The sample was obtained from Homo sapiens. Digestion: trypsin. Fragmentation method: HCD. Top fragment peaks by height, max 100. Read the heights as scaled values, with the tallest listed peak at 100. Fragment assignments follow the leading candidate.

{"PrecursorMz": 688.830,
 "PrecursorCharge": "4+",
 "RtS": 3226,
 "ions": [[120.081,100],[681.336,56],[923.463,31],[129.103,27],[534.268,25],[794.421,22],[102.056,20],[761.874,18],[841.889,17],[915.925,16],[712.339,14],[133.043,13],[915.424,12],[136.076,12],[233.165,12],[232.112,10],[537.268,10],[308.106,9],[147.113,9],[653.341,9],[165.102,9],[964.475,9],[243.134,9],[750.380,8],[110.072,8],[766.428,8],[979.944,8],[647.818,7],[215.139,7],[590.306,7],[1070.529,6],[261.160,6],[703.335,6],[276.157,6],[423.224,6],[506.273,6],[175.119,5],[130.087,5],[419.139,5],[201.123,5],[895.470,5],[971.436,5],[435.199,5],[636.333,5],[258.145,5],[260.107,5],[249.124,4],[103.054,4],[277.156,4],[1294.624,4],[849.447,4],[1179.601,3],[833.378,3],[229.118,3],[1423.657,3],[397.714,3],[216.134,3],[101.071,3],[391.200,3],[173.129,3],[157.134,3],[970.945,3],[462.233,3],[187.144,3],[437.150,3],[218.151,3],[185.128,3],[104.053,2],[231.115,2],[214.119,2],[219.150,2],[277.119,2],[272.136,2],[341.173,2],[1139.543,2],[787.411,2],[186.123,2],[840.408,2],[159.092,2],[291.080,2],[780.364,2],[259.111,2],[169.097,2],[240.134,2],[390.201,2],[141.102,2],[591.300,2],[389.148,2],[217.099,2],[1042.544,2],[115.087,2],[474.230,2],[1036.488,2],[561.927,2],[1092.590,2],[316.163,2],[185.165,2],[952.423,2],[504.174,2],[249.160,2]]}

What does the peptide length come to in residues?
Residues: 22.

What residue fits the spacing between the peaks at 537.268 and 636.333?
The gap is 99.065, which matches valine (V), residue mass 99.068.

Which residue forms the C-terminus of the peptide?
Lysine, written K.

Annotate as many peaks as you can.
| m/z | ion |
|---|---|
| 147.113 | y1 +K |
| 276.157 | y2 +E |
| 423.224 | y3 +F |
| 537.268 | y4 +N |
| 636.333 | y5 +V |
| 750.380 | y6 +N |
| 849.447 | y7 +V |
| 964.475 | y8 +D |
| 1179.601 | y10 +SK |
| 590.306 | y10++ |
| 1294.624 | y11 +D |
| 647.818 | y11++ |
| 712.339 | y12++ +E |
| 761.874 | y13++ +V |
| 841.889 | y14++ +C[Carbamidomethyl] |
| 915.424 | y15++ +F |
| 979.944 | y16++ +E |
| 1036.488 | y17++ +I |
| 272.136 | b2 +RD |
| 435.199 | b3 +Y |
| 534.268 | b4 +V |
| 681.336 | b5 +F |
| 341.173 | b5++ |
| 794.421 | b6 +I |
| 397.714 | b6++ |
| 923.463 | b7 +E |
| 462.233 | b7++ |
| 1070.529 | b8 +F |
| 952.423 | b15++ |
| 129.103 | y1-H2O |
| 130.087 | y1-NH3 |
| 258.145 | y2-H2O |
| 474.230 | y8-NH3++ |
| 703.335 | y12-H2O++ |
| 833.378 | y14-NH3++ |
| 970.945 | y16-H2O++ |
| 971.436 | y16-NH3++ |
| 506.273 | a4 |
| 653.341 | a5 |
| 766.428 | a6 |
| 895.470 | a7 |
| 186.123 | VN-CO internal |
| 201.123 | VE-CO internal |
| 214.119 | VN internal |
| 215.139 | IE-CO internal |
| 216.134 | SK internal |
| 229.118 | VE internal |
| 232.112 | C[Carbamidomethyl]V-CO internal |
| 233.165 | FI-CO internal |
| 243.134 | IE internal |
| 249.124 | EF-CO internal |
| 260.107 | C[Carbamidomethyl]V internal |
| 261.160 | FI internal |
| 277.119 | EF internal |
| 308.106 | FC[Carbamidomethyl] internal |
| 389.148 | C[Carbamidomethyl]VE internal |
| 390.201 | FIE internal |
| 419.139 | EFC[Carbamidomethyl]-H2O internal |
| 437.150 | EFC[Carbamidomethyl] internal |
| 504.174 | C[Carbamidomethyl]VED internal |
| 102.056 | imm. E |
| 120.081 | imm. F |
| 133.043 | imm. C(cam) |
| 136.076 | imm. Y |
| 915.925 | y15++ 13C |

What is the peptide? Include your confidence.
RDYVFIEFC[Carbamidomethyl]VEDSKDVNVNFEK, 99%

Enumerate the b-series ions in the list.
b2, b3, b4, b5, b6, b7, b8 and b15.

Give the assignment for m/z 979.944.
m/z 979.944 = y16++; the last 16 residues (EFCVEDSKDVNVNFEK), charge 2+.

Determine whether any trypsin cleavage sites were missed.
Cleavage was missed after R1 and K14, for a total of 2.